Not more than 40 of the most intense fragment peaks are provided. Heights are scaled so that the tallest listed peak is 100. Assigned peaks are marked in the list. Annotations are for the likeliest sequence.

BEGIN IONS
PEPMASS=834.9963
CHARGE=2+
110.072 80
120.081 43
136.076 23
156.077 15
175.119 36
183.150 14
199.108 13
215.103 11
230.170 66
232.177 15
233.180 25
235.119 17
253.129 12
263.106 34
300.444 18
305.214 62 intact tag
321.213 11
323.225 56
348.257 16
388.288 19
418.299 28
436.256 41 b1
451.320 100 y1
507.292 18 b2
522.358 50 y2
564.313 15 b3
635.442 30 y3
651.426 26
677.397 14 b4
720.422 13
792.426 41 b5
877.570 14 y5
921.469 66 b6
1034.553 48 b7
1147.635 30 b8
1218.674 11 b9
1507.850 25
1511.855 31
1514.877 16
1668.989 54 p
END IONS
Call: [+304.2071]-MAGLDEIIAK[+304.2071] 99%
Formula: C62[13C]14H131N13[15N]4O21S
Monoisotopic mass: 1667.9777 Da
Mass error: +0.2 ppm
Explained intensity: 47%
Backbone bonds with an ion: 9 of 9
Measured neutral mass: 1667.978 Da
Termini: one end was not made by the enzyme
Order not shown by the fragments: none

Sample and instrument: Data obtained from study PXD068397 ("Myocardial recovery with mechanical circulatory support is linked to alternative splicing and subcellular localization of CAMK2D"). Organism of origin: Homo sapiens. Protease used: trypsin. For these measurements the instrument was Q Exactive HF-X. Note that fragments of known charge are reported as if singly charged.